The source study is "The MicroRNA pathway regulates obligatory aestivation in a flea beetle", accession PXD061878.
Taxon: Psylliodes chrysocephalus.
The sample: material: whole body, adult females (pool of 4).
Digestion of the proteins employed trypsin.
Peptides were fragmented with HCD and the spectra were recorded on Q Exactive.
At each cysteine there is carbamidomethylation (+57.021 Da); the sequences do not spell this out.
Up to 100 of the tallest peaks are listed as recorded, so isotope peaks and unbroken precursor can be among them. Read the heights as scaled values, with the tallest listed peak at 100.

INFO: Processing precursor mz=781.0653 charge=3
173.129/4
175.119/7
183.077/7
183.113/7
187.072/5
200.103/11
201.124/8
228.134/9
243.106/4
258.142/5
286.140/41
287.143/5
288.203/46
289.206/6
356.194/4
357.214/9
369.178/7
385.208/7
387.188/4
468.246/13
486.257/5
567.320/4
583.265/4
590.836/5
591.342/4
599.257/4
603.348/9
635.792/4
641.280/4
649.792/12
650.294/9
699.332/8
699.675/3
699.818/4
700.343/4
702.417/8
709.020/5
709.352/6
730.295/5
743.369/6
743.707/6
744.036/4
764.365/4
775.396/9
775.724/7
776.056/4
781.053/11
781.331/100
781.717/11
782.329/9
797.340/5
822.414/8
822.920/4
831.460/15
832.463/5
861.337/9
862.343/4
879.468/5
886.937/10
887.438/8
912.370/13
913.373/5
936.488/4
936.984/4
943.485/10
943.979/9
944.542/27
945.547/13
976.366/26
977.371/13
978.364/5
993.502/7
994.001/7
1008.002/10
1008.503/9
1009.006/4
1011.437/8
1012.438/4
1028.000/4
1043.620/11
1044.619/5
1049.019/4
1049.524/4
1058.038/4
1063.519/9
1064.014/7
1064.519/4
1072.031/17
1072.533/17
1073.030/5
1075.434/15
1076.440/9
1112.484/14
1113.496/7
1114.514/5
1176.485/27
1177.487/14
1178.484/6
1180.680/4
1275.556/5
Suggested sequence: INQNDADKFN[Deamidated]HVLEVTVDLR
Conf.: near certain
Modifications: deamidation on N10
Protein match: Apolipophorin (PSYICH_LOCUS3168, A0A9P0CET2)
Residues: 2066-2085
Observed mass: 2340.174 Da
Order not fixed by the main ion series: D5-N10, T16-D18
Interpreted peaks: 175.119 y1, 228.134 b2, 288.203 y2, 289.206 y2 M+1, 356.194 b3, 590.836 y10^2, 591.342 y10^2 M+1, 603.348 y5, 641.280 b11-17^2, 649.792 b11^2, 650.294 b11^2 M+1, 699.332 b12^2, 702.417 y6, 743.369 y19^3, 743.707 y19^3 M+1, 744.036 y19^3 M+2, 775.396 p-17^3, 775.724 p-17^3 M+1, 776.056 p-17^3 M+2, 831.460 y7, 832.463 y7 M+1, 936.488 y16^2, 936.984 y16^2 M+1, 944.542 y8, 945.547 y8 M+1, 993.502 y17^2, 994.001 y17^2 M+1, 1043.620 y9, 1044.619 y9 M+1, 1049.019 y18-17^2, 1049.524 y18-17^2 M+1, 1180.680 y10